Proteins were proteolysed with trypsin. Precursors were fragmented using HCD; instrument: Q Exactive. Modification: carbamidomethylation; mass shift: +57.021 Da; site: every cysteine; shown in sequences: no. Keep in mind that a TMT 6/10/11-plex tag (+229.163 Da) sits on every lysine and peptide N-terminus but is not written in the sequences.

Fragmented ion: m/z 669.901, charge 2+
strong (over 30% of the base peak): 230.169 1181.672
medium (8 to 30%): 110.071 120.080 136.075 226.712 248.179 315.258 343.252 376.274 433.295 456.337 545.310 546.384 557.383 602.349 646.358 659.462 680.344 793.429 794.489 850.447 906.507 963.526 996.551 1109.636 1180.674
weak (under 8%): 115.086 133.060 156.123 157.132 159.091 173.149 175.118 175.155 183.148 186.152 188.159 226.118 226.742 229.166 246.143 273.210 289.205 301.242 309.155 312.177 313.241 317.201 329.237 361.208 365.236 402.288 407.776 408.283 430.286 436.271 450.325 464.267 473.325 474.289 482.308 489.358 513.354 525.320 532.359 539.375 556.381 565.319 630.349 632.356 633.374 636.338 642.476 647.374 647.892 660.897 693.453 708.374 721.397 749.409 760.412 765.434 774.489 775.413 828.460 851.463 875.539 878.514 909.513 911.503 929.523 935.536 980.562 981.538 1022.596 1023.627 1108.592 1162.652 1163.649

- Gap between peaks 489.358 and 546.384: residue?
  The gap is 57.026, which matches glycine (G), residue mass 57.021.

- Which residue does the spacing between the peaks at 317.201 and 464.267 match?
  Measured gap 147.066 versus residue mass 147.068: a match to phenylalanine (F).

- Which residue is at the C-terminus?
  K, lysine.

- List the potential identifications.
  #1 SFTDLGLK [0.99]

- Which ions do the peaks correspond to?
  y1	376.274
y2	489.358
y3	546.384
y4	659.462
y5	774.489
y6	875.539
y7	1022.596
b1	317.201
b2	464.267
b3	565.319
b4	680.344
b5	793.429
b6	850.447
b7	963.526
b5-H2O	775.413
a1	289.205
a2	436.271
a5	765.434
a7	935.536
parent-H2O++	660.897
imm(F)	120.080
tag ion	230.169
b6 M+1	851.463